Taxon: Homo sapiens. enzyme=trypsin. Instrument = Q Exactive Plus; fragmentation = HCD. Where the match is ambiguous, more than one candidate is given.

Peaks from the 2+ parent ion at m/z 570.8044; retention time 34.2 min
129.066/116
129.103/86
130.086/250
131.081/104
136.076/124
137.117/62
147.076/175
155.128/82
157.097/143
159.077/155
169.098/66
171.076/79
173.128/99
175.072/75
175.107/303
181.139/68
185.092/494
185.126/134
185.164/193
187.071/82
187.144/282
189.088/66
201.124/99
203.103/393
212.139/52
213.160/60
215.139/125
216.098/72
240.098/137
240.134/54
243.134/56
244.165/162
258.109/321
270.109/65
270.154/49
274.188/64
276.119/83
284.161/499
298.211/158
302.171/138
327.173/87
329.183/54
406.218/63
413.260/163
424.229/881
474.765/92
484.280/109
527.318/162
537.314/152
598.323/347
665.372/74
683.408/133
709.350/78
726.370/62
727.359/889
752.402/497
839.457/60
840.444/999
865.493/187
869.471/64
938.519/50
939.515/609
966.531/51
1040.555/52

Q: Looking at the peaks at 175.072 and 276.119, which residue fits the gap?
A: Taking the difference yields 101.047, in agreement with threonine (T), residue mass 101.048.

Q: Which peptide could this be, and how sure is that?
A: SSTLSQLPGDK[+8.0142] (high)

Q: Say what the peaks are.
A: 424.229 = y4 | 284.161 = int(STL-H2O) | 752.402 = y7 | 258.109 = b3-H2O | 865.493 = y8 | 147.076 = a2 | 537.314 = y5 | 302.171 = int(STL) | 474.765 = y9-H2O 2+ | 327.173 = y3 | 276.119 = b3 | 155.128 = y1 | 175.072 = b2 | 665.372 = y6 | 270.109 = int(PGD) | 406.218 = y4-H2O | 137.117 = y1-H2O | 329.183 = int(LSQ) | 966.531 = y9 | 270.154 = y2